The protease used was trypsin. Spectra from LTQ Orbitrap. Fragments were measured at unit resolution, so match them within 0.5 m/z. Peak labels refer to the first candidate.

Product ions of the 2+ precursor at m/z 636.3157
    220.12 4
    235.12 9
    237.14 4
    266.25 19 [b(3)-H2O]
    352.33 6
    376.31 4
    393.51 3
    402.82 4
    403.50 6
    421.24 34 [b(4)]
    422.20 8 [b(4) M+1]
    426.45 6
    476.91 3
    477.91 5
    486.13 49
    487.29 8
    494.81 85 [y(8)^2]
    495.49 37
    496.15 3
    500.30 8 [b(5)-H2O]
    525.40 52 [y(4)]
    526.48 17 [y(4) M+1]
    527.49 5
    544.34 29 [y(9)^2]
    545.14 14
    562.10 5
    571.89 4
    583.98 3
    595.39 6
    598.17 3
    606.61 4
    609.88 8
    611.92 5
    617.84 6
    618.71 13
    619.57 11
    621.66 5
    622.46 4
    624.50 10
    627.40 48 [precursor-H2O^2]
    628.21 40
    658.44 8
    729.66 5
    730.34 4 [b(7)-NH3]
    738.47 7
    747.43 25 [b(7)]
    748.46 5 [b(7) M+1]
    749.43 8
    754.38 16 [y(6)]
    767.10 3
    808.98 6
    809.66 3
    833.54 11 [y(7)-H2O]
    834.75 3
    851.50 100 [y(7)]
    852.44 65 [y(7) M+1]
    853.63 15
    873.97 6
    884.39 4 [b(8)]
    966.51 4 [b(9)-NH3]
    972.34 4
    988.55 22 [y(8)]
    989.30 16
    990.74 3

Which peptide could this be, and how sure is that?
SPVHPNDHVNR
Estimated confidence: firm, 99%

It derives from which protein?
fumarate hydratase (LEL_07224, A0A168FIL1, Akanthomyces lecanii), residues 127 to 137.